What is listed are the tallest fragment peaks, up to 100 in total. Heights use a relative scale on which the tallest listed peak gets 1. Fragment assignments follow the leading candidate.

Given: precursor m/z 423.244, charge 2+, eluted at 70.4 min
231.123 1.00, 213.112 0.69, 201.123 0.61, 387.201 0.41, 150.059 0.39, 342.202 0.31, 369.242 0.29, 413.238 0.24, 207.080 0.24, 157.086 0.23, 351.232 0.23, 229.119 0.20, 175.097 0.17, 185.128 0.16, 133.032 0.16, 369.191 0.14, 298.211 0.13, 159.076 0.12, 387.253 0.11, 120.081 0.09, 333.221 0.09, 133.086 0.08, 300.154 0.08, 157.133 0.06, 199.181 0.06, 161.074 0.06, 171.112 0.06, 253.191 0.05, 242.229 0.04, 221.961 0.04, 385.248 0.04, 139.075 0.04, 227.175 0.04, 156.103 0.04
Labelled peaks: [(150.06, "y1 +M"), (207.08, "y2 +G"), (229.12, "b2 +DL"), (300.15, "b3 +A"), (413.24, "b4 +I"), (201.12, "a2"), (298.21, "internal LAI")]
Top hit: DLAILLGM (0.98)
Mods: none | Chemical formula: C38H68N8O11S | Backbone bonds with an ion: 5 of 7 | Protein: Peroxiredoxin-6 (Prdx6, O08709) | Species: Mus musculus | Precursor neutral mass: 844.473 Da

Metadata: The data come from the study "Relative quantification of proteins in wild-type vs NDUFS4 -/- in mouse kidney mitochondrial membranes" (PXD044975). The specimen is from Mus musculus. Conditions of this sample: material: kidney mitochondrial membranes; genotype: Ndufs4 knockout (-/-); health: Leigh syndrome model; time: age 4-5 weeks. Protein cleavage by trypsin. The instrument in this experiment was Q Exactive HF; ions were fragmented by HCD.